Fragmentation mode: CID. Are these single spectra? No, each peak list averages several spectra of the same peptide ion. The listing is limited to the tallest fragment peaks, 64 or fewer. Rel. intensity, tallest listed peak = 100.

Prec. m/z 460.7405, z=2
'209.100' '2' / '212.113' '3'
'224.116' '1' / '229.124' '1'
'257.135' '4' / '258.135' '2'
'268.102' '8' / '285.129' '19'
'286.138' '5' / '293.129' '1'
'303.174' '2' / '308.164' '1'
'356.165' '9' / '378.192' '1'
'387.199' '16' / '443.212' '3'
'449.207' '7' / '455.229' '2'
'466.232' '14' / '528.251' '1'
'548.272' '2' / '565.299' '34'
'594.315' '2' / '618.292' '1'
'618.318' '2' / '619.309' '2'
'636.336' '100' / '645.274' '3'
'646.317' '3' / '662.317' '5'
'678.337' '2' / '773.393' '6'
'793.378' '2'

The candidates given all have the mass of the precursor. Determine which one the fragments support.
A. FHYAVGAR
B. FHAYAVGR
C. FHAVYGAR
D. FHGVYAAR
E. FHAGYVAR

Answer: C
Match counts for b and y ions: 6 for A, 6 for B, 10 for C, 4 for D and 6 for E.

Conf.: 99%
Interpreted peaks: int. HA 209.100; y2-NH3 229.124; a2 257.135; b2 285.129; b2 isotope 286.138; y3 303.174; int. HAV 308.164; b3 356.165; y7 2+ 387.199; y4-NH3 449.207; b4 455.229; y4 466.232; y5-NH3 548.272; y5 565.299; b5 618.292; y6-NH3 619.309; y6 636.336; y7 773.393